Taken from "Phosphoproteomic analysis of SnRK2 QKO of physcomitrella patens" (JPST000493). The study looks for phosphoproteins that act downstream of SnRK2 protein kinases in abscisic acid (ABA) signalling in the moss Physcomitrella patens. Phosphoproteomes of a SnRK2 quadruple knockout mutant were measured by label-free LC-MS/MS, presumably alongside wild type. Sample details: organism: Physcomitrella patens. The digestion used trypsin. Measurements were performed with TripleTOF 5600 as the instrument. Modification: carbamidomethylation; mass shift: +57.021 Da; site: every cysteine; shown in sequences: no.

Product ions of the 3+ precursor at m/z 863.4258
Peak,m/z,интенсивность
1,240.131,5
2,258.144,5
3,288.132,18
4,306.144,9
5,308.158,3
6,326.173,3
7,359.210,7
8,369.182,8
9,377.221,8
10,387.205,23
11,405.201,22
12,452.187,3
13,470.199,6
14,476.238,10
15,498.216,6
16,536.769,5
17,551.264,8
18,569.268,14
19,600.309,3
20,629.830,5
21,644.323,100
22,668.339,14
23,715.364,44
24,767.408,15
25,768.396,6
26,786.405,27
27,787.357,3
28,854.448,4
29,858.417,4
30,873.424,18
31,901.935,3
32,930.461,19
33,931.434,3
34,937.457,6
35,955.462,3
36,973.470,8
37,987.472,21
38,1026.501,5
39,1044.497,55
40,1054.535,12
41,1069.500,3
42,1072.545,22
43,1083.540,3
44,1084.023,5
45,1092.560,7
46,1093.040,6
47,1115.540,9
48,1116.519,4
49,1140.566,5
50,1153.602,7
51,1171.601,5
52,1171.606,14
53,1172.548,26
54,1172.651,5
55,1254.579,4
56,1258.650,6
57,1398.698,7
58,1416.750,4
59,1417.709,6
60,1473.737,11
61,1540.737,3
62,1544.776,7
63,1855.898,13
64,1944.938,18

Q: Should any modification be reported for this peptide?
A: No, there is none to report.

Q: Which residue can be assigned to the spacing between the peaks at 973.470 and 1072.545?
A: Spacing 99.075 -> valine (V), residue mass 99.068.

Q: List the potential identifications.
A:
#1 FASVPSGGGGGVVVSSAGAGGGSAAPAAEEK (prob. 0.99)

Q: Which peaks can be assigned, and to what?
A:
m/z 258.144: y(2)-H2O
m/z 288.132: b(3)-H2O
m/z 306.144: b(3)
m/z 387.205: b(4)-H2O
m/z 405.201: y(3)
m/z 476.238: y(4)
m/z 644.323: y(6)
m/z 715.364: y(7)
m/z 768.396: y(8)-H2O
m/z 786.405: y(8)
m/z 873.424: y(9)
m/z 930.461: y(10)
m/z 955.462: b(12)-H2O
m/z 973.470: b(12)
m/z 987.472: y(11)
m/z 1026.501: y(12)-H2O
m/z 1044.497: y(12)
m/z 1054.535: b(13)-H2O
m/z 1072.545: b(13)
m/z 1083.540: y(27)-H2O 2+
m/z 1084.023: y(27)-NH3 2+
m/z 1115.540: y(13)
m/z 1153.602: b(14)-H2O
m/z 1171.606: b(14)
m/z 1172.548: y(14)
m/z 1258.650: b(15)
m/z 1398.698: b(17)-H2O
m/z 1473.737: b(18)
m/z 1544.776: b(19)
m/z 1855.898: b(24)-H2O
m/z 1944.938: b(25)

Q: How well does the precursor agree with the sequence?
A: A theoretical m/z of 863.4244 puts the error at +1.6 ppm.

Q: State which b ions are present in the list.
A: b3, b12, b13, b14, b15, b18, b19 and b25.

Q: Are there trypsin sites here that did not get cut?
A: Count: 0.

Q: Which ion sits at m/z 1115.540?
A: Ion y(13) is the peak at m/z 1115.540: the last 13 residues (AGGGSAAPAAEEK), charge 1+.